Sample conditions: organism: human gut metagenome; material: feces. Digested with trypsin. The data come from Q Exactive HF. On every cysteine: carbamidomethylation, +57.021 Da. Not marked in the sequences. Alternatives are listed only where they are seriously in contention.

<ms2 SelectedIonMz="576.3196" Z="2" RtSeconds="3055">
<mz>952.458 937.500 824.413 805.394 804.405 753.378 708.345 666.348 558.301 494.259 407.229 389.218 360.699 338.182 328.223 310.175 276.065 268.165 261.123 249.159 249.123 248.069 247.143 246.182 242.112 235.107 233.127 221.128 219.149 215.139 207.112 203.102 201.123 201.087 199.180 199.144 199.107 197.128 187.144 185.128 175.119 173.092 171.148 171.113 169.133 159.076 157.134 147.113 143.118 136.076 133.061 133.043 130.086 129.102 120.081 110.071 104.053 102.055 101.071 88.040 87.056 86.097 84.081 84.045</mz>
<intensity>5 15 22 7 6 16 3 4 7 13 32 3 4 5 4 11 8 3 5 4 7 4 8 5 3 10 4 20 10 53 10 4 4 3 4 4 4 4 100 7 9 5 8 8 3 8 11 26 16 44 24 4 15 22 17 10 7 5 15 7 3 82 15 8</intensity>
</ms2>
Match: TLIASTASPYK - 0.99
Modifications: none
Share of listed intensity explained: 64%
Bonds covered: 8 of 10
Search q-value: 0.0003
Measured neutral mass: 1150.625 Da
Stretches of unproven order: T1-L2, T6-A7
Peak labels:
imm K-NH3 84.08
imm L/I 86.10
y1-H2O 129.10
y1-NH3 130.09
imm Y 136.08
y1 147.11
internal IA-CO 157.13
internal AS 159.08
internal TA 173.09
internal IA 185.13
a2 187.14
b2-H2O 197.13
b2 215.14
internal PY-CO 233.13
internal PY 261.12
y2 310.18
b3 328.22
y3-H2O 389.22
y3 407.23
y4 494.26
y6 666.35
y7 753.38
y8 824.41
y9 937.50